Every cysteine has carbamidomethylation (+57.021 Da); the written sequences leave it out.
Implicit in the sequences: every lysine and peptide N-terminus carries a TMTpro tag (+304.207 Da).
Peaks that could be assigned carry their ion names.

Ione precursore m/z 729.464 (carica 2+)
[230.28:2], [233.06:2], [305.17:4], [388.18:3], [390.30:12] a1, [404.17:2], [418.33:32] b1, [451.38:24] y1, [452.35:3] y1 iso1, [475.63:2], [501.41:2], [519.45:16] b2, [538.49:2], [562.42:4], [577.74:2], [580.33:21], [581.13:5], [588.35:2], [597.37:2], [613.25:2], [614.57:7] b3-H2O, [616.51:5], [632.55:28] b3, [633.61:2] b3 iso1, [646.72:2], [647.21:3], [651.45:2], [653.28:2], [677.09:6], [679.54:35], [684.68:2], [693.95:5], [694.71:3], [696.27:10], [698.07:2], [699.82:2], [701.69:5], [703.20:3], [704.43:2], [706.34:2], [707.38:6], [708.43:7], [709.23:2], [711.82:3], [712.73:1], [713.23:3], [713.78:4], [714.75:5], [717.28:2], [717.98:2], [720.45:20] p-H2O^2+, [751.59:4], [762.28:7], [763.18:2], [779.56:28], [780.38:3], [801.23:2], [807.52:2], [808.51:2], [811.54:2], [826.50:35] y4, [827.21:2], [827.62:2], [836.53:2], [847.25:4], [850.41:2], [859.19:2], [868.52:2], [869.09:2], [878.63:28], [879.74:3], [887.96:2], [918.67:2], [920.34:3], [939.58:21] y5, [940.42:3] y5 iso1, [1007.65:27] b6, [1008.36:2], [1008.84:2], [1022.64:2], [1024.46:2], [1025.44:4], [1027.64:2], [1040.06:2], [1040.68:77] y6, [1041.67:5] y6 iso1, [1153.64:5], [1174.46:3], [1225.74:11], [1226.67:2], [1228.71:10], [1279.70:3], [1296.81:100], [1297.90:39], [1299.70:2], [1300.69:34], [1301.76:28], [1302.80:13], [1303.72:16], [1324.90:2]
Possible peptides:
1. LTILFDK (fair)
2. LTLLFDK (speculative)
These differ only by I and L, which have the same mass.
Precursor neutral mass: 1456.913 Da

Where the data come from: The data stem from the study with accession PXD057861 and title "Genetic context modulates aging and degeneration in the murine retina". The sample comes from Mus musculus. Conditions of this sample: material: retina; mixed conditions: nine mouse strains at 4, 12 and 18 months, both sexes, plus pooled carrier channel. Digestion protease: trypsin. Instrument used: Orbitrap Eclipse. Fragmentation used: CID. Fragment masses are of low resolution, good to about 0.5 m/z.